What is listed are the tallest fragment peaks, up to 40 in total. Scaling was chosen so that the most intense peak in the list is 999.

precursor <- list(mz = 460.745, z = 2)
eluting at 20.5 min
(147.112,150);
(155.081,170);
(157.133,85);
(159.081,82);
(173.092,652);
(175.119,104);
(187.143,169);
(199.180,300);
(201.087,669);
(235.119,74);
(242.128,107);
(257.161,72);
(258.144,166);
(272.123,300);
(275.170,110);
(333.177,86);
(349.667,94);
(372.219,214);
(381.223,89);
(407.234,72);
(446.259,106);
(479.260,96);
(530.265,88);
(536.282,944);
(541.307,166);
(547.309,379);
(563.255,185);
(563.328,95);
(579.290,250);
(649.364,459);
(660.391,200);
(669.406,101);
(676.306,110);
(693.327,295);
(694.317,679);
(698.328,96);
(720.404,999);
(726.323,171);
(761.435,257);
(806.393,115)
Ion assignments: 720.404 y_7 | 536.282 y_5 | 201.087 b_2 | 173.092 a_2 | 649.364 y_6 | 272.123 b_3 | 258.144 y_2-NH3 | 147.112 y_1 | 275.170 y_2 | 479.260 y_4 | 257.161 y_2-H2O
Potential peptides:
* AEAIGGFQK	99%
PTMs: none
Elemental formula: C41H65N11O13
Theoretical neutral mass: 919.4763 Da
Share of listed intensity explained: 48%
Bond coverage: 6 of 8
Order taken from the database: A1-E2, G6-F7

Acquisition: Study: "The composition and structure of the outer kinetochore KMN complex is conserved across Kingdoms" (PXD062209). The analysed material came from Arabidopsis thaliana. Affinity purification coupled to mass spectrometry in Arabidopsis cell suspension cultures was used to define the composition of the outer kinetochore KMN complex in plants. DSN1, CSM1 (N- and C-terminal GSrhino fusions) and KNL1 (N-terminal fusion) served as baits, each purified in triplicate. Interactors were filtered against a large control AP-MS dataset of non-related baits. Sample conditions: material: cell suspension culture; extract: GSrhino affinity purification, on-bead digest. Digest: trypsin. The mass spectrometer used for acquisition was Q Exactive.